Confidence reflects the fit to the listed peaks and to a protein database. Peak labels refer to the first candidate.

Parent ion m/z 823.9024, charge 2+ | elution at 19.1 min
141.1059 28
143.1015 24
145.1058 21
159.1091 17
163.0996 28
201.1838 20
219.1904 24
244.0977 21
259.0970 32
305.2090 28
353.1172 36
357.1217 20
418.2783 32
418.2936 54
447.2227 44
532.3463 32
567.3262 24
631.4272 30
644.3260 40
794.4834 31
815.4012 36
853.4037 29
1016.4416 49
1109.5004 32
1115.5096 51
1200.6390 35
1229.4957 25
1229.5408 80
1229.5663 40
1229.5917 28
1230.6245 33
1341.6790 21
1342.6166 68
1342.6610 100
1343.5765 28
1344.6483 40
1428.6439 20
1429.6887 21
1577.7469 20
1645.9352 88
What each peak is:
- 447.22: y5
- 1016.44: y9
- 1115.51: y10
- 1229.57: y11
- 418.29: b1
- 532.35: b2
- 794.48: b4
- 1200.64: b7
- 1341.68: b9-NH3
- 815.40: prec-NH3++
What it could be:
1) (itraq8)-INVYYNEASGGR, probability 0.90
Chemical formula: C65[13C]7H111N20[15N]O23; Intensity explained: 28%; Cleavages seen: 5 of 11; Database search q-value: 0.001; Precursor neutral mass: 1645.790 Da; Residues whose order the peaks leave open: Y5-E7, A8-R12

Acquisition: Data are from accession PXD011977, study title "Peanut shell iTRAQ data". Material from Arachis hypogaea was analysed. Recorded for this sample: run type: fraction series; material: shell; extract: high-pH reversed-phase peptide fraction; itraq channels: mixed treatment conditions. Proteolytic enzyme: trypsin. The spectra were recorded on TripleTOF 5600.